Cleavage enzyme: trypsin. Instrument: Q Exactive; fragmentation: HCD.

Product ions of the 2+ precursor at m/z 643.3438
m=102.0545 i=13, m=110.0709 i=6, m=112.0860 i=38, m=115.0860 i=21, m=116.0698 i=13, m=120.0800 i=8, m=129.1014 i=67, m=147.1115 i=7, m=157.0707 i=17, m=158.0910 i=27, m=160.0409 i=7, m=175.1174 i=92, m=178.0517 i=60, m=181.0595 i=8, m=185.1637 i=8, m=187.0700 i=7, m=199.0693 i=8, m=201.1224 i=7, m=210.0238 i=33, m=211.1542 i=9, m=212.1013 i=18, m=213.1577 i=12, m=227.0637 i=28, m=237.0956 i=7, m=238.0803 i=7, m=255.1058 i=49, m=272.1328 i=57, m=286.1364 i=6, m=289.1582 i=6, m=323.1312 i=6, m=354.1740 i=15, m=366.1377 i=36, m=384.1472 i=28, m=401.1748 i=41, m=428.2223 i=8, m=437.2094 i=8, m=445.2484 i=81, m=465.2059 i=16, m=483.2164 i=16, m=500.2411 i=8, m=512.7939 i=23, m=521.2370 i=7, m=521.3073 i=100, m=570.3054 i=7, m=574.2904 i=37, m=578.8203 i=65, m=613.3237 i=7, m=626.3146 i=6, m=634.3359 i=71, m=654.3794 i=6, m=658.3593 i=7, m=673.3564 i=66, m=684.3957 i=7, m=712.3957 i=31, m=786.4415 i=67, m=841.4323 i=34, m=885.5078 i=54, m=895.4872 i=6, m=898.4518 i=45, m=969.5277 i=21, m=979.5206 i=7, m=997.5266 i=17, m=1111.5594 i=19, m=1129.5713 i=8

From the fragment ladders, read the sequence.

From precursor m/z 643.3438 and charge 2+, the neutral mass comes to 1284.673 Da.

Reading the y ions from the C-terminus, with water plus a proton (19.018) as the start:
y1 175.1174: +156.0996 = R
y2 289.1582: +114.0408 = N
y? 445.2484: +156.0902 = perhaps R, or G + V (order unknown)
y? 574.2904: +129.0420 = E
y? 673.3564: +99.0660 = V
y? 786.4415: +113.0851 = L/I
y? 885.5078: +99.0663 = V
MH+ exceeds the last y ion by 400.17, corresponding to a gap, not read here

In the b series, reading runs from the N-terminus and begins at a proton (1.007):
b? 401.1748: +400.1675 = a gap, not read here
b? 500.2411: +99.0663 = V
b? 613.3237: +113.0826 = L/I
b? 712.3957: +99.0720 = V
b? 841.4323: +129.0366 = E
b? 898.4518: +57.0195 = G
b? 997.5266: +99.0748 = V
b? 1111.5594: +114.0328 = N
Mass difference, last b ion to MH+ minus H2O: 156.11 = R

Sequence with mass gaps: <400.1675>VLVEGVNR. Read L as L or I.

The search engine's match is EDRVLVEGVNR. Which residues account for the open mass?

Gap 400.1675 -> EDR (400.171)
Whole peptide: calculated 1284.679 Da, measured 1284.673.

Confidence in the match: almost certain
Fragment assignments:
* 102.0545 = a1
* 112.0860 = immonium R-NH3
* 158.0910 = y1-NH3
* 175.1174 = y1
* 185.1637 = internal-VL-CO
* 187.0700 = internal-EG
* 213.1577 = internal-VL
* 227.0637 = b2-H2O
* 272.1328 = y2-NH3
* 286.1364 = internal-VEG
* 289.1582 = y2
* 384.1472 = b3-NH3
* 401.1748 = b3
* 428.2223 = y4-NH3
* 445.2484 = y4
* 483.2164 = b4-NH3
* 500.2411 = b4
* 512.7939 = y9-NH3^2
* 521.3073 = y9^2
* 570.3054 = y10-NH3^2
* 574.2904 = y5
* 578.8203 = y10^2
* 613.3237 = b5
* 634.3359 = parent-H2O^2
* 673.3564 = y6
* 684.3957 = a6
* 712.3957 = b6
* 786.4415 = y7
* 841.4323 = b7
* 885.5078 = y8
* 898.4518 = b8
* 969.5277 = a9
* 979.5206 = b9-H2O
* 997.5266 = b9
* 1111.5594 = b10